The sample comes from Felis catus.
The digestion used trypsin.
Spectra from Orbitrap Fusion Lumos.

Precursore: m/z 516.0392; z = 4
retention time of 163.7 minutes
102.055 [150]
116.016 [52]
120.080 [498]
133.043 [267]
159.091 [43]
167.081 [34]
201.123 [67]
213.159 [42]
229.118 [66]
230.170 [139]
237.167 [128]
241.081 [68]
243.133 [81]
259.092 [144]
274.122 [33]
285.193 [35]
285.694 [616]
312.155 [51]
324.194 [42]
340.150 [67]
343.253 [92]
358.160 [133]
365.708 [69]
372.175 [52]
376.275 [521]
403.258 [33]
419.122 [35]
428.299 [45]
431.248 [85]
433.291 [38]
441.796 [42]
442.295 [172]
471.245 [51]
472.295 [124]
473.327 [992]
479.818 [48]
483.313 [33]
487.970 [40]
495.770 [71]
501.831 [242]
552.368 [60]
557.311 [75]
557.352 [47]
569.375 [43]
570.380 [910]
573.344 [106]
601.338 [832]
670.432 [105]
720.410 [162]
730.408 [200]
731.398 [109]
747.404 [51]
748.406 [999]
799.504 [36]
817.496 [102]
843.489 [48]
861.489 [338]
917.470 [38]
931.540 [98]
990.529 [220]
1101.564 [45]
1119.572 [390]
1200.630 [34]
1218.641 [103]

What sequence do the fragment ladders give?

From precursor m/z 516.0392 and charge 4+, the neutral mass comes to 2060.128 Da.

y ladder as read from the C-terminus, with water plus a proton (19.018) as the base:
y1 376.275: +357.257 = K(+229.16)
y2 473.327: +97.052 = P
y3 570.380: +97.053 = P
y4 730.408: +160.028 = C(+57.02)
y5 843.489: +113.081 = L/I
Remainder from the last y ion to MH+: 1217.65 = unidentified residues

b fragments, read from the N-terminus, starting with one proton (1.007):
b1 343.253: +342.246 = L/I with the terminal +229.16
b2 472.295: +129.042 = E
b3 601.338: +129.043 = E
b4 748.406: +147.068 = F
b5 861.489: +113.083 = L/I
b6 990.529: +129.040 = E
b7 1119.572: +129.043 = E
b8 1218.641: +99.069 = V

Assigned peptide [TMT6plex]-IEEFLEEVLC[Carbamidomethyl]PPK[TMT6plex], theoretical mass 2060.127 Da. The ladders do not distinguish L from I.

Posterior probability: 99%
Interpreted peaks: [(376.275, "y1 +K[TMT6plex]"), (473.327, "y2 +P"), (237.167, "y2++"), (570.380, "y3 +P"), (285.694, "y3++"), (730.408, "y4 +C[Carbamidomethyl]"), (365.708, "y4++"), (843.489, "y5 +L"), (343.253, "b1 +[TMT6plex]-I"), (472.295, "b2 +E"), (601.338, "b3 +E"), (748.406, "b4 +F"), (861.489, "b5 +L"), (990.529, "b6 +E"), (1119.572, "b7 +E"), (1218.641, "b8 +V"), (552.368, "y3-H2O"), (1101.564, "b7-H2O"), (573.344, "a3"), (720.410, "a4"), (201.123, "int EV-CO"), (213.159, "int VL"), (229.118, "int EV"), (241.081, "int EE-H2O"), (243.133, "int LE"), (259.092, "int EE"), (274.122, "int LC[Carbamidomethyl]"), (340.150, "int EEV-H2O"), (358.160, "int EEV"), (372.175, "int LEE"), (471.245, "int LEEV"), (102.055, "imm(E)"), (120.080, "imm(F)"), (133.043, "imm(C(cam))"), (230.170, "cleaved tag")]